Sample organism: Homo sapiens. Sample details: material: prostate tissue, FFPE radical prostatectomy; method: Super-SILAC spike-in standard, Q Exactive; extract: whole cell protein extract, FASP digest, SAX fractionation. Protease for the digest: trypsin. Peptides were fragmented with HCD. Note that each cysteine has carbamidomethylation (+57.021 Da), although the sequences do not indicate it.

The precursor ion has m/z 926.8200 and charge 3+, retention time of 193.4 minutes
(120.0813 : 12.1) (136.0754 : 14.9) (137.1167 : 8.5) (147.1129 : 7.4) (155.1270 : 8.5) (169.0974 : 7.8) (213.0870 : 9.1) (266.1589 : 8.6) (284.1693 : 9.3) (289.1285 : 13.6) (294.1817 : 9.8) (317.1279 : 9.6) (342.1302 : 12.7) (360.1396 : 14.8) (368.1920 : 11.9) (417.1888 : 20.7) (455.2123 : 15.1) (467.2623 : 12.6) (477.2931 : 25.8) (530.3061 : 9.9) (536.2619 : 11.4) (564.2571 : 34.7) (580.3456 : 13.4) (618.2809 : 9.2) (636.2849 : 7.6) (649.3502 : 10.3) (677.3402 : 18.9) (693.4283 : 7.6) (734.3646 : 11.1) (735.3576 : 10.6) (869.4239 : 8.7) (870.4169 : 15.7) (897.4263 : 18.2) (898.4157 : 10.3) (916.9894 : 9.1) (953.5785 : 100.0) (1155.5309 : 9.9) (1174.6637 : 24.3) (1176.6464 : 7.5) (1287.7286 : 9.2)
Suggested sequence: ETELYQYN[+0.9840]ILQMNAIPAAQVILNK
Probability correct: 30%
Other contenders: ETELYQ[+0.9840]YNILQMNAIPAAQVILNK - 15%; ETELYQYNILQMNAIPAAQVILNK as its M+1 isotope - 5%
Precursor neutral mass: 2777.438 Da
Labelled peaks under the best match: 136.0754 is Y immonium, 147.1129 is y1, 213.0870 is b2-H2O, 317.1279 is int(MNA), 342.1302 is b3-H2O, 360.1396 is b3, 368.1920 is int(PAAQ), 455.2123 is b4-H2O, 467.2623 is int(PAAQV), 477.2931 is y9^2, 580.3456 is int(PAAQVI), 618.2809 is b5-H2O, 636.2849 is b5, 953.5785 is y9, 1155.5309 is b9